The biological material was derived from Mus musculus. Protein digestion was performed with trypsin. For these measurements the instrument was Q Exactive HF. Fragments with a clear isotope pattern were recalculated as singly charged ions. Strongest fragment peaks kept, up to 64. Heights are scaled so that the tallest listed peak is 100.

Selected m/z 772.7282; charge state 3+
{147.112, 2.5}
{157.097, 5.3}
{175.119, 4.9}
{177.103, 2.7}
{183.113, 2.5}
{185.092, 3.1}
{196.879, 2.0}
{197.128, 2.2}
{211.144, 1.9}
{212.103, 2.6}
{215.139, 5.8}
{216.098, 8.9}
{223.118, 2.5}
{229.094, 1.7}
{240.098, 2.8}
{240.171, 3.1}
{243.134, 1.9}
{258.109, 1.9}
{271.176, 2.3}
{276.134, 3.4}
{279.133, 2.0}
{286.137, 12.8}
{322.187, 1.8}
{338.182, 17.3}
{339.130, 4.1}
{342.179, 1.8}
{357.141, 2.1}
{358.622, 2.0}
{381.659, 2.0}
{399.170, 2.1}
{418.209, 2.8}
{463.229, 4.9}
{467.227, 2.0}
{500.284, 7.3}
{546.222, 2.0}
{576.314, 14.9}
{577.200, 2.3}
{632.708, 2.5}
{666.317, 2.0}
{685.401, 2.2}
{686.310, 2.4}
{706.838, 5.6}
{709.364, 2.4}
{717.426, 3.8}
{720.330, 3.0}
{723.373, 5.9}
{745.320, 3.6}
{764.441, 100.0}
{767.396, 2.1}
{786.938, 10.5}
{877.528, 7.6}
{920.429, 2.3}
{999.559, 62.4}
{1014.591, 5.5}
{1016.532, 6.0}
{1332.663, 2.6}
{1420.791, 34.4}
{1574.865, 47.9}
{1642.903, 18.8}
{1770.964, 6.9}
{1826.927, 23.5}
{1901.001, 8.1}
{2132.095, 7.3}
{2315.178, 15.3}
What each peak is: 175.12: y1 | 764.44: y8 | 877.53: y9 | 1014.59: y10 | 1642.90: y17 | 1770.96: y18 | 2132.10: y21 | 185.09: b2 | 286.14: b3 | 546.22: b5 | 745.32: b7 | 720.33: b14²⁺ | 399.17: b4-H2O | 157.10: a2 | 322.19: internal-AHL
ID: SPTMEQAVQTASAHLPAPAPVGR (0.90)
Mods: none
Calculated monoisotopic mass: 2315.1692 Da
Cleavages seen: 9 of 22
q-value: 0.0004
Source protein: Protein LSM14 homolog A (Lsm14a, Q8K2F8)